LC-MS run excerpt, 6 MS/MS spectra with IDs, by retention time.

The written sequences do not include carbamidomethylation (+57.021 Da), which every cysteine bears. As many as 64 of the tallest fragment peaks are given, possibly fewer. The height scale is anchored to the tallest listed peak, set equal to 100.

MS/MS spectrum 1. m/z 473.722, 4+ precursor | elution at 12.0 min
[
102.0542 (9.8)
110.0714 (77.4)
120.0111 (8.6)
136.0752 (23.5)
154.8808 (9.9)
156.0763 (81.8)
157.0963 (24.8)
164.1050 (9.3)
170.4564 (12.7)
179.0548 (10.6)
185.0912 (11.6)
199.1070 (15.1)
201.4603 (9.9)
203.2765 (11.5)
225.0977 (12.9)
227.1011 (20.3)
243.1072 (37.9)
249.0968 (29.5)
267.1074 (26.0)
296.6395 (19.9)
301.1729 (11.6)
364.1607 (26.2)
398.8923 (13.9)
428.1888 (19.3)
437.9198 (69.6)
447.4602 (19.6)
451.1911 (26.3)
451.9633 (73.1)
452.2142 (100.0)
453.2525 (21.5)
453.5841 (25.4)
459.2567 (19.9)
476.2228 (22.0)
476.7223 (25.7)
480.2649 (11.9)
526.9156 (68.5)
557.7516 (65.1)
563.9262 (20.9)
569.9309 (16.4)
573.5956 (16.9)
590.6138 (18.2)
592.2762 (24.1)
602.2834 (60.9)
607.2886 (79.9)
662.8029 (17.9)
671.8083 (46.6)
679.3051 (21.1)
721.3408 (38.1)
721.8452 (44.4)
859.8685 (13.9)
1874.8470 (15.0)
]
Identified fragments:
y1+	156.0763
y2+	243.1072
y4+	428.1888
y8++	476.2228
y9++	557.7516
y10++	607.2886
y11++	671.8083
y12++	721.3408
y13+++	526.9156
y14+++	569.9309
y15+++	602.2834
y15++++	451.9633
b2+	185.0912
b4+	451.1911
b6+	679.3051
y2-H2O+	225.0977
y11-H2O++	662.8029
a2+	157.0963
internal PE-CO	199.1070
internal PE	227.1011
internal EH-H2O	249.0968
internal EH	267.1074
internal PEH	364.1607
E immonium	102.0542
H immonium	110.0714
Y immonium	136.0752
y15++++ isotope	452.2142
y8++ isotope	476.7223
y12++ isotope	721.8452
First choice: SPEHVEVYERTHGQSH
Posterior probability: 99%

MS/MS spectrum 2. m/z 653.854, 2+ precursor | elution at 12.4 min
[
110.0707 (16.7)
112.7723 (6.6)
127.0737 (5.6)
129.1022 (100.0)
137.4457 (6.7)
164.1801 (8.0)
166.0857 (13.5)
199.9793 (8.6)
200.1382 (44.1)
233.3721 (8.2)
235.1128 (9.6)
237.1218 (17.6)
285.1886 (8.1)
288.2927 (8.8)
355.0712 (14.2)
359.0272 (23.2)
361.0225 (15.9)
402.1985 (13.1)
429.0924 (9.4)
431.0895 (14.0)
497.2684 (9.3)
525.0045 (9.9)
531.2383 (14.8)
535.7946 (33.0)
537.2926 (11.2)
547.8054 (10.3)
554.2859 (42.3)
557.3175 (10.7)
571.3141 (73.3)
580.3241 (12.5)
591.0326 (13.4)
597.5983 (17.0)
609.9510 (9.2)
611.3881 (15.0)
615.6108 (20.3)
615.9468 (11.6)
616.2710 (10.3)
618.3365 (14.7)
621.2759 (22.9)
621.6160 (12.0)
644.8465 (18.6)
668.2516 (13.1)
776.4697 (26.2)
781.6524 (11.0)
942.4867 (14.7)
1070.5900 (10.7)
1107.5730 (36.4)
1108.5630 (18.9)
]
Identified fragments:
y1+	166.0857
y2+	237.1218
y7+	776.4697
y10+	1107.5730
y10++	554.2859
y11++	618.3365
b2+	200.1382
b4+	402.1985
b5+	531.2383
b10+	1070.5900
b10++	535.7946
b11++	571.3141
precursor-H2O++	644.8465
internal PKKSVA	611.3881
First choice: AKSDEPKKSVAF
Posterior probability: 99%

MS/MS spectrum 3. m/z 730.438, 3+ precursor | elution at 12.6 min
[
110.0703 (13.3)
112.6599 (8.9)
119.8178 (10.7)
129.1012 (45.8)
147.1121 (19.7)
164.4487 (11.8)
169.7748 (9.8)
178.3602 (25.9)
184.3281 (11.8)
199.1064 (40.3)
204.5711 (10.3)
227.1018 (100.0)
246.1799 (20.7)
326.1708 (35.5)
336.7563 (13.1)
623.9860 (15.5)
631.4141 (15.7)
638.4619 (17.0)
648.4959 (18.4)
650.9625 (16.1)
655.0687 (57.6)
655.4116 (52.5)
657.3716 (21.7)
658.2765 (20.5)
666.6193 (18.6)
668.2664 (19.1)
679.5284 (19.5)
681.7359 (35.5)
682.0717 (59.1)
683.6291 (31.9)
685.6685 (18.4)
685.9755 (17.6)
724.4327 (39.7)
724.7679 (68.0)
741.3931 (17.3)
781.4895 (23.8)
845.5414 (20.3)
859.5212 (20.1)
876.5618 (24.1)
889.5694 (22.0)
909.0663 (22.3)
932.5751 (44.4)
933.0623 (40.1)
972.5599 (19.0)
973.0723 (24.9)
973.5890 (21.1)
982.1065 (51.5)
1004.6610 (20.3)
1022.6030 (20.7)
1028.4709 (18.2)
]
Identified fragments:
y1+	147.1121
y2+	246.1799
y8+	876.5618
y9+	1004.6610
y15++	781.4895
y16++	845.5414
y18++	932.5751
y19++	982.1065
y19+++	655.0687
b2+	227.1018
b3+	326.1708
b13++	657.3716
b19++	972.5599
y1-H2O+	129.1012
y19-NH3++	973.5890
a2+	199.1064
precursor-H2O+++	724.4327
precursor-NH3+++	724.7679
First choice: PEVSSKGATISKKGFKKAVVK
Posterior probability: 90%

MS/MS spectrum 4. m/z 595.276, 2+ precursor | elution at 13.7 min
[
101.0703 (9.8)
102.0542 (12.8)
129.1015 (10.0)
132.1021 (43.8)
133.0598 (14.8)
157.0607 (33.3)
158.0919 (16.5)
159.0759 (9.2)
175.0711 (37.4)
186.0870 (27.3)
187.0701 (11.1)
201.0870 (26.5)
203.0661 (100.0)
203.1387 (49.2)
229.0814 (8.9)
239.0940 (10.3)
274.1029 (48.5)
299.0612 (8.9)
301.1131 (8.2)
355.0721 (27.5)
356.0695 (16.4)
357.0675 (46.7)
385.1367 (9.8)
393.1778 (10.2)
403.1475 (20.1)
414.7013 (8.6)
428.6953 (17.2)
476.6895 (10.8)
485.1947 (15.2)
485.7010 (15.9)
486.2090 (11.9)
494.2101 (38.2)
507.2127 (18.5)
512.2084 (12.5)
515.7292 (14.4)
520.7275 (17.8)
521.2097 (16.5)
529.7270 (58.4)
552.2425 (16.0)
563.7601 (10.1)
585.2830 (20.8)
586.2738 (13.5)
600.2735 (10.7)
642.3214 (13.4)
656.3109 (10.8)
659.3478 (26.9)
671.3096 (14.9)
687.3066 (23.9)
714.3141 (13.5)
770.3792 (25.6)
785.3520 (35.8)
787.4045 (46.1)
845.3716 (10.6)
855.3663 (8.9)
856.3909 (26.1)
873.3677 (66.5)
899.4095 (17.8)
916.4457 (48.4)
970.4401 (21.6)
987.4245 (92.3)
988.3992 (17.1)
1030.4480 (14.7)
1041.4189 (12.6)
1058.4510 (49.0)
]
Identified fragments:
y1+	132.1021
y2+	203.1387
y6+	659.3478
y7+	787.4045
y8+	916.4457
b2+	203.0661
b3+	274.1029
b4+	403.1475
b6+	687.3066
b8+	873.3677
b9++	494.2101
b10+	1058.4510
b10++	529.7270
y6-NH3+	642.3214
y7-NH3+	770.3792
b4-H2O+	385.1367
b8-H2O+	855.3663
b9-NH3++	485.7010
b10-NH3+	1041.4189
b10-H2O++	520.7275
b10-NH3++	521.2097
a2+	175.0711
a8+	845.3716
a10+	1030.4480
precursor-H2O++	586.2738
internal NA-CO	158.0919
internal DA-CO	159.0759
internal NA	186.0870
internal DA	187.0701
internal AE	201.0870
internal GEN	301.1131
Q immonium	101.0703
E immonium	102.0542
First choice: SDAEQRGENAL
Posterior probability: 99%

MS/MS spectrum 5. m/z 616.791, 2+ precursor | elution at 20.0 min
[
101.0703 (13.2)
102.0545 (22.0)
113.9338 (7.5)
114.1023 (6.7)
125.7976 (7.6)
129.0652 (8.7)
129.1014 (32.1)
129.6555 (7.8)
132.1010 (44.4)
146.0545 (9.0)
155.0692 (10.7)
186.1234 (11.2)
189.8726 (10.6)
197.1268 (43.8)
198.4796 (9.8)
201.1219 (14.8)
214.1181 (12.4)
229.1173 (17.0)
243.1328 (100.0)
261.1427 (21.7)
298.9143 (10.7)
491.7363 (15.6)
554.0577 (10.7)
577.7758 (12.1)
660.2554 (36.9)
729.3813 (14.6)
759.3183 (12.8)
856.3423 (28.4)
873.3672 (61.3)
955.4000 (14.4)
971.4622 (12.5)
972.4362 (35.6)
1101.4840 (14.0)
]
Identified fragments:
y1+	132.1010
y2+	261.1427
b7+	660.2554
b8+	759.3183
b9+	873.3672
b10+	972.4362
b11+	1101.4840
y2-H2O+	243.1328
b9-NH3+	856.3423
b10-NH3+	955.4000
internal VN-CO	186.1234
internal VE-CO	201.1219
internal VN	214.1181
internal VE	229.1173
Q immonium	101.0703
E immonium	102.0545
First choice: TGQNSGDVNVEI
Posterior probability: 90%

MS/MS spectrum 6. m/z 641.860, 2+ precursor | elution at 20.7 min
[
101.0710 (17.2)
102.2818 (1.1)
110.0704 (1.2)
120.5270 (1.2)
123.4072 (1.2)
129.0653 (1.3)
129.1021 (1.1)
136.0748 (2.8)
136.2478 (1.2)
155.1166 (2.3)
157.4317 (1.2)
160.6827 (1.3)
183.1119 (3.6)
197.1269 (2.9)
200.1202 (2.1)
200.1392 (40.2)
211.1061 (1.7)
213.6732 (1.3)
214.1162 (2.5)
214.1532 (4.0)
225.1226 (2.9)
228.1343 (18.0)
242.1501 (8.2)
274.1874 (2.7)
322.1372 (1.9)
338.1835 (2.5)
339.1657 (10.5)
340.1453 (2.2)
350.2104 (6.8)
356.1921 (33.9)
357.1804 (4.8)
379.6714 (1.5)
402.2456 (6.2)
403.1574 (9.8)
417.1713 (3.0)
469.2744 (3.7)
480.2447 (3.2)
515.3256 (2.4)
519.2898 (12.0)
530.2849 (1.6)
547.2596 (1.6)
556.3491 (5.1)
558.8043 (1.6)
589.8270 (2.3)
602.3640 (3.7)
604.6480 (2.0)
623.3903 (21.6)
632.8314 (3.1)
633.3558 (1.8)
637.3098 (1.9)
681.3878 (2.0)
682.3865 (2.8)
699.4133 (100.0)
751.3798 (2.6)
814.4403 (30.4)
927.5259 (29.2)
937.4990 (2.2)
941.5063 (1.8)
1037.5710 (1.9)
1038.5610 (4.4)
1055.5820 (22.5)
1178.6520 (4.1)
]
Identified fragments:
y2+	274.1874
y3+	402.2456
y4+	515.3256
y5+	602.3640
y6+	699.4133
y6++	350.2104
y7+	814.4403
y8+	927.5259
y9+	1055.5820
b2+	228.1343
b3+	356.1921
b4+	469.2744
y6-NH3+	682.3865
y9-H2O+	1037.5710
y9-NH3+	1038.5610
y9-H2O++	519.2898
b2-NH3+	211.1061
b3-H2O+	338.1835
b3-NH3+	339.1657
a2+	200.1392
internal LQ-CO	214.1532
internal LQ	242.1501
Q immonium	101.0710
First choice: NLQIDPSIQRV
Posterior probability: 99%

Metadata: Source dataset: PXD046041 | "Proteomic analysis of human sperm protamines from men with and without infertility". The origin of the sample is Homo sapiens. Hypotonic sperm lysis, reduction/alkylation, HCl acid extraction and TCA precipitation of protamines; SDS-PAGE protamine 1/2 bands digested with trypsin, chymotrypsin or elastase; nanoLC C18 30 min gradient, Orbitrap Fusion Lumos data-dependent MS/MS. Sample conditions: material: sperm; extract: acid-extracted protamines, gel bands of protamine 1 and 2. The protease used was chymotrypsin. Spectra from Orbitrap Fusion Lumos.